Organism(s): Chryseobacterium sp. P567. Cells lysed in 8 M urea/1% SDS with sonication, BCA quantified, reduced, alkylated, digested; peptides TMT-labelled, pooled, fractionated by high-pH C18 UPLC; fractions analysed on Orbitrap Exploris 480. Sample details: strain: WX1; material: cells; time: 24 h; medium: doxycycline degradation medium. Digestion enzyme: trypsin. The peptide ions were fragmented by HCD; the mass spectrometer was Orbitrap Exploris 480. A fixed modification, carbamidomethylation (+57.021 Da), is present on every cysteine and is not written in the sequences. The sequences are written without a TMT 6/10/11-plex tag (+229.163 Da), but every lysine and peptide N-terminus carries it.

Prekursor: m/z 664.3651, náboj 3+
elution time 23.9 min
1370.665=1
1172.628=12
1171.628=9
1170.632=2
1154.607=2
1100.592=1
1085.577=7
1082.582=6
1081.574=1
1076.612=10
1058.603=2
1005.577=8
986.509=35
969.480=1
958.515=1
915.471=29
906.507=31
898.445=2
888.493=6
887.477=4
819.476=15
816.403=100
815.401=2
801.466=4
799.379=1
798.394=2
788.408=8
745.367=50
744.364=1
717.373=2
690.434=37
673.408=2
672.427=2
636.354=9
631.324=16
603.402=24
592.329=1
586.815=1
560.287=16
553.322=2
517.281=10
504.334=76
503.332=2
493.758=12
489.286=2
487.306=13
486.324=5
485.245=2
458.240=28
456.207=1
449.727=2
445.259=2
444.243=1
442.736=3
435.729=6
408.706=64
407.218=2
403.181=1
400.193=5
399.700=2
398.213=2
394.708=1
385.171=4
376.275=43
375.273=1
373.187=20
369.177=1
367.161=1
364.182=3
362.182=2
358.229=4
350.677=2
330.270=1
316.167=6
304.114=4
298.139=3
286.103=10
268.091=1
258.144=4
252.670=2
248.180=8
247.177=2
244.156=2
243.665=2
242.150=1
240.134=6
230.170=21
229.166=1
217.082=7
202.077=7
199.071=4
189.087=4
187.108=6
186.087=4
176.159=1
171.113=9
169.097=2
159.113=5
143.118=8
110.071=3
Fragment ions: int(AV-CO) (143.118); int(VS-CO) (159.113); int(VS-H2O) (169.097); int(AV) (171.113); int(AN) (186.087); int(VS) (187.108); int(SE-CO) (189.087); int(SE-H2O) (199.071); int(SE) (217.082); whole tag (230.170); int(AVS-H2O) (240.134); int(AVA) (242.150); y2-NH3++ (244.156); y2++ (252.670); int(AVS) (258.144); int(SES-H2O) (286.103); int(SES) (304.114); b1 (358.229); y1 (376.275); int(VSES) (403.181); b2 (445.259); y2-H2O (486.324); y2-NH3 (487.306); y2 (504.334); b3 (560.287); y3 (603.402); b4 (631.324); y4-H2O (672.427); y4-NH3 (673.408); y4 (690.434); a5 (717.373); b5 (745.367); a6 (788.408); b6-H2O (798.394); b6-NH3 (799.379); y5-H2O (801.466); b6 (816.403); y5 (819.476); a7 (887.477); y6-H2O (888.493); b7-NH3 (898.445); y6 (906.507); b7 (915.471); a8 (958.515); b8-NH3 (969.480); b8 (986.509); y7 (1005.577); y8-H2O (1058.603); y8 (1076.612); b9 (1085.577); b10-H2O (1154.607); b12-H2O (1370.665)
Shortlist:
1. QSDANAVAVSESVQK, very high, 99%
Mods: only the fixed ones
Elemental formula: C78[13C]8H145N21[15N]2O30
Precursor mass error: -0.1 ppm
Explained intensity: 71%
Cleavages seen: 14 of 14
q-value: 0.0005
Neutral mass: 1990.073 Da
Order not fixed by the main ion series: none